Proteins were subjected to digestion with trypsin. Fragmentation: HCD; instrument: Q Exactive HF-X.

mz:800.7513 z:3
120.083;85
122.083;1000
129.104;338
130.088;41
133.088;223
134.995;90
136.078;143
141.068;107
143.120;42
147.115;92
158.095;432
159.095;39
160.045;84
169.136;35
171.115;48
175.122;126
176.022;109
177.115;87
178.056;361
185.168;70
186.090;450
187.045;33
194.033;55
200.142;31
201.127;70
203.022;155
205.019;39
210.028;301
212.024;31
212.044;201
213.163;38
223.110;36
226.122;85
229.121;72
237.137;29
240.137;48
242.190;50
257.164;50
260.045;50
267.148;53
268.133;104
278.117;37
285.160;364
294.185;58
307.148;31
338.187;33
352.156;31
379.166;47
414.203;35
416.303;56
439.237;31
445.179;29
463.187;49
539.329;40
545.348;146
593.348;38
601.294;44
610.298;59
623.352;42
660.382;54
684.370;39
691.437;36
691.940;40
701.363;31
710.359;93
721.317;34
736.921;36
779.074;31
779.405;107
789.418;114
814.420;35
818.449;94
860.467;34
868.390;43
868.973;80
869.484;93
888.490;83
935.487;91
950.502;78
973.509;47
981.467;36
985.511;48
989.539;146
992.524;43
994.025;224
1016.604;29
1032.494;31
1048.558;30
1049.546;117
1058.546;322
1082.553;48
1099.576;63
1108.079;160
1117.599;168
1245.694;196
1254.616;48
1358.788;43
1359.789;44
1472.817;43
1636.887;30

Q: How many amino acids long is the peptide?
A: 20 residues in total.

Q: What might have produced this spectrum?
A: NAVESYTYNIKQTVEDEKLR
Est. probability: 0.90

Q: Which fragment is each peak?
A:
ion	m/z
b(2)	186.090
a(2)	158.095
b(3)	285.160
y(17)++	1058.546
y(16)++	994.025
y(10)	1245.694
y(9)	1117.599
y(18)++	1108.079
y(8)	989.539
y(4)	545.348
imm Y	136.078
y(1)	175.122
y(17)-H2O++	1049.546
y(6)	789.418
b(3)-NH3	268.133
y(13)++	818.449
y(7)	888.490
y(14)++	868.973
y(15)++	950.502
internal-VE	229.121
internal-TV	201.127
y(3)	416.303
y(5)	660.382
b(3)-H2O	267.148
a(3)	257.164
internal-IK	242.190
y(16)-NH3++	985.511
internal-AV	171.115
internal-TYN	379.166
y(11) isotope	1359.789
y(11)	1358.788
y(12)	1472.817
internal-AV-CO	143.120
y(10)++	623.352
internal-YN	278.117
y(12)++	736.921
b(4)	414.203
y(14)-NH3++	860.467
y(3)-NH3++	200.142
internal-SYT	352.156

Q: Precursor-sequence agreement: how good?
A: The expected m/z is 800.7396, making the error +14.7 ppm.

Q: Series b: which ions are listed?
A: b2, b3 and b4.

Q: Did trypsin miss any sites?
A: The number of missed sites is 2: after K11 and K18.

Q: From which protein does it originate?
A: Heat shock-related 70 kDa protein 2 (Hspa2, P17156), residues 543 to 562 (shared; other genes: 1).